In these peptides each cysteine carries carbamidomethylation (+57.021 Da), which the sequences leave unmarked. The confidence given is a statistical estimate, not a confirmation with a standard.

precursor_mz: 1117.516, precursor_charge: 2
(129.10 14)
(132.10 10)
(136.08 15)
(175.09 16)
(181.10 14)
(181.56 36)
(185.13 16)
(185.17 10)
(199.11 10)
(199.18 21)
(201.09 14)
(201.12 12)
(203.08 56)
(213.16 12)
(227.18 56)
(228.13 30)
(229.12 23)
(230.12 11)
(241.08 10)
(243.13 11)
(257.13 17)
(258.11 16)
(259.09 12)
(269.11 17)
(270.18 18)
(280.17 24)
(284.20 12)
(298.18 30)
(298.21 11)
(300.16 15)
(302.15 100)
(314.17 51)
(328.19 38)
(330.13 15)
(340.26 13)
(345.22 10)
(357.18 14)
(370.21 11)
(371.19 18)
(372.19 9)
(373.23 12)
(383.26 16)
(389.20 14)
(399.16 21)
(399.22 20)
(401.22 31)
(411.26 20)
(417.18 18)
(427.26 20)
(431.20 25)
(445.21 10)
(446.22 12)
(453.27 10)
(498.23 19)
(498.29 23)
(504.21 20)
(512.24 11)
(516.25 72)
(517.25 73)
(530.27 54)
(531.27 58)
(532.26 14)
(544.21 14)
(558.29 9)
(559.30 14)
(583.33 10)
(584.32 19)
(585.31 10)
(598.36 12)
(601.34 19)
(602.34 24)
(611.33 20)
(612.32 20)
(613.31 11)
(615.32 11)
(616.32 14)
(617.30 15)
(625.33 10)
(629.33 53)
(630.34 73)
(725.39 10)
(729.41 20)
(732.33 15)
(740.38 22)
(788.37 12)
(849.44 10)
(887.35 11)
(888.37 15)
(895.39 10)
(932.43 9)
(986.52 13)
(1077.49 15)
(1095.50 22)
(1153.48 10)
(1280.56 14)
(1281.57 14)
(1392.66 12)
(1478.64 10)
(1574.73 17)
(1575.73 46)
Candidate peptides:
1. DMKQ[+0.9840]IDYTVPTVIAEEMSY: 0.80
Observed mass: 2233.017 Da
Labelled peaks: [(136.08, "immonium Y"), (269.11, "y2"), (504.21, "b4"), (617.30, "b5"), (732.33, "b6"), (895.39, "b7"), (1077.49, "b9-H2O"), (1095.50, "b9")]

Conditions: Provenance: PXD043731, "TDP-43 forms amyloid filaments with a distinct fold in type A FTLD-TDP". Material from Homo sapiens was analysed. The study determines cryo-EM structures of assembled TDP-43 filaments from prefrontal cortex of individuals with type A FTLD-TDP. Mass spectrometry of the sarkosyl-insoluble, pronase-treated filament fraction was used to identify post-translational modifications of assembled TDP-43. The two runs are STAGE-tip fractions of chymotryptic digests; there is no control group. Digestion enzyme: chymotrypsin. These are HCD spectra acquired on Orbitrap Eclipse.